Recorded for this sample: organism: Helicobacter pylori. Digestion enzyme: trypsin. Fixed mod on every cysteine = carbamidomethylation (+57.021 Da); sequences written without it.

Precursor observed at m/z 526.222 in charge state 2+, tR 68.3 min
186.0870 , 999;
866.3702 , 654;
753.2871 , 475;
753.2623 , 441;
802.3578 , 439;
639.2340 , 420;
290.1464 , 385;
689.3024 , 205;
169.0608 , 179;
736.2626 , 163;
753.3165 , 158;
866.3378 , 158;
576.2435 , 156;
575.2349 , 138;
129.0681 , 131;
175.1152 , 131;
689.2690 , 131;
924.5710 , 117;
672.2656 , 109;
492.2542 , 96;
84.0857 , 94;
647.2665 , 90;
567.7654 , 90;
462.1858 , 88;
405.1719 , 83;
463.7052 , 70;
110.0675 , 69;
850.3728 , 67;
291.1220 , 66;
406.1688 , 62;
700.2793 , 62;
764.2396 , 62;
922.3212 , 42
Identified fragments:
y2: 290.1464
y3: 405.1719
y5: 639.2340
y6: 753.2871
y7: 866.3702
b2: 186.0870
y6-NH3: 736.2626
b2-NH3: 169.0608
Assignment: GQINSM(ox)DDR, 99%
Elemental formula: C39H66N14O18S; Calculated monoisotopic mass: 1050.4400 Da; Cleavages seen: 5 of 8; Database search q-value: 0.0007; Observed mass: 1050.429 Da; Order taken from the database: G1-Q2, S5-M6, D8-R9